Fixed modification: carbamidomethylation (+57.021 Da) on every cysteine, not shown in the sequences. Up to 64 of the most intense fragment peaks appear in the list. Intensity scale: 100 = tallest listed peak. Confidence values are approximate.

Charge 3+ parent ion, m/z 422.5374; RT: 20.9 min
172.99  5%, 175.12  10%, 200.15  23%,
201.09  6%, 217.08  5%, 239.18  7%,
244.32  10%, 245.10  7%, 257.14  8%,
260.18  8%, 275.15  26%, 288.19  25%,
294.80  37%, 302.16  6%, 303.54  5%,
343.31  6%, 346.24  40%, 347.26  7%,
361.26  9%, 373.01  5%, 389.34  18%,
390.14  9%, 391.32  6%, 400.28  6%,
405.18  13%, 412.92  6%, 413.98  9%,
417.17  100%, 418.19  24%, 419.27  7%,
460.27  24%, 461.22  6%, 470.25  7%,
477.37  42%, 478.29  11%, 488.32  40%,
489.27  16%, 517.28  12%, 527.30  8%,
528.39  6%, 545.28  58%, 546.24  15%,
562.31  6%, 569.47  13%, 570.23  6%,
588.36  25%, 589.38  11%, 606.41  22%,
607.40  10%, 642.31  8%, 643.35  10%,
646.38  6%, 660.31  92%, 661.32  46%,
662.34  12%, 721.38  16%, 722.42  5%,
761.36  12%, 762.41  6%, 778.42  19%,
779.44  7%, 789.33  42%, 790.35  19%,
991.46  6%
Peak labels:
* 275.15 = y(2) +KK
* 346.24 = y(3) +A
* 477.37 = y(4) +M
* 239.18 = y(4)(2+)
* 606.41 = y(5) +E
* 721.38 = y(6) +D
* 361.26 = y(6)(2+)
* 778.42 = y(7) +G
* 288.19 = b(2) +RM
* 417.17 = b(3) +E
* 488.32 = b(4) +A
* 545.28 = b(5) +G
* 660.31 = b(6) +D
* 789.33 = b(7) +E
* 991.46 = b(9) +MA
* 257.14 = y(2)-H2O
* 588.36 = y(5)-H2O
* 294.80 = y(5)-H2O(2+)
* 400.28 = b(3)-NH3
* 470.25 = b(4)-H2O
* 527.30 = b(5)-H2O
* 642.31 = b(6)-H2O
* 260.18 = a(2)
* 460.27 = y(4)-NH3 or a(4)
* 761.36 = y(7)-NH3 or a(7)
* 418.19 = b(3) 13C
* 478.29 = y(4) 13C
* 489.27 = b(4) 13C
* 546.24 = b(5) 13C
* 589.38 = y(5)-H2O 13C
* 607.40 = y(5) 13C
* 661.32 = b(6) 13C
* 722.42 = y(6) 13C
* 779.44 = y(7) 13C
* 790.35 = b(7) 13C
Hits: {"RMEAGDEMAKK": "99%"}
Share of listed intensity explained: 78%
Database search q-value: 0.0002

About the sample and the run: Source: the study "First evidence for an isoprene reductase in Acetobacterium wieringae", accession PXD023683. Sample details: organism: enrichment culture (Acetobacterium wieringae and Comamonas sp.); material: cells; medium: H2/bicarbonate minimal medium; treatment: isoprene; time: 10 days. The proteins had been digested by trypsin. Recorded with HCD fragmentation (instrument: Orbitrap Fusion Lumos). Fragments were measured at unit resolution, so match them within 0.5 m/z.